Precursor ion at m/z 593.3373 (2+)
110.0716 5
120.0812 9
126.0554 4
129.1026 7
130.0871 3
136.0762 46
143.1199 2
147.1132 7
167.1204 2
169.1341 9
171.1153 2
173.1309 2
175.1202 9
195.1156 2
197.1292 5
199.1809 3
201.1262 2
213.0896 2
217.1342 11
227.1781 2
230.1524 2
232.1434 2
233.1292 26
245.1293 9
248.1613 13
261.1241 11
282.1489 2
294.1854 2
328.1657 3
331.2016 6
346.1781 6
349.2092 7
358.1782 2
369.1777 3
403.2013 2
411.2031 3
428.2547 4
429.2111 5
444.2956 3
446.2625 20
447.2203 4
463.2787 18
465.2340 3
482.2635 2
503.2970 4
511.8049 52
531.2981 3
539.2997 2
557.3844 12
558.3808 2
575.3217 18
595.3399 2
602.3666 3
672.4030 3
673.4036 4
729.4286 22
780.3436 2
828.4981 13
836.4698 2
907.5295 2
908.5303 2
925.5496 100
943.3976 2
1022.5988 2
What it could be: {"YPPVGDLLVGR": "confident, 99%"}
Molecular formula: C55H88N14O15; Precursor mass error: +4.0 ppm; Backbone bonds with an ion: 9 of 10; Observed mass: 1184.660 Da; Cleavage: one end was not made by the enzyme
Peak assignments:
175.1202 y1
232.1434 y2
444.2956 y4
557.3844 y5
672.4030 y6
729.4286 y7
828.4981 y8
925.5496 y9
463.2787 y9^2+
1022.5988 y10
511.8049 y10^2+
261.1241 b2
358.1782 b3
908.5303 y9-NH3
503.2970 y10-NH3^2+
233.1292 a2
167.1204 int. PP-CO
169.1341 int. PV-CO
195.1156 int. PP
197.1292 int. PV
199.1809 int. LL-CO
227.1781 int. LL
369.1777 int. PVGD
482.2635 int. PVGDL
136.0762 Y immonium

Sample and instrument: Sampled organism(s): Homo sapiens. Experimental condition: material: integrin adhesion complexes from keratinocytes; time: 72 h culture; extract: DTBP-crosslinked integrin adhesion complex isolation, in-gel trypsin digestion. Proteins were proteolysed with trypsin. The spectra were recorded on Q Exactive HF.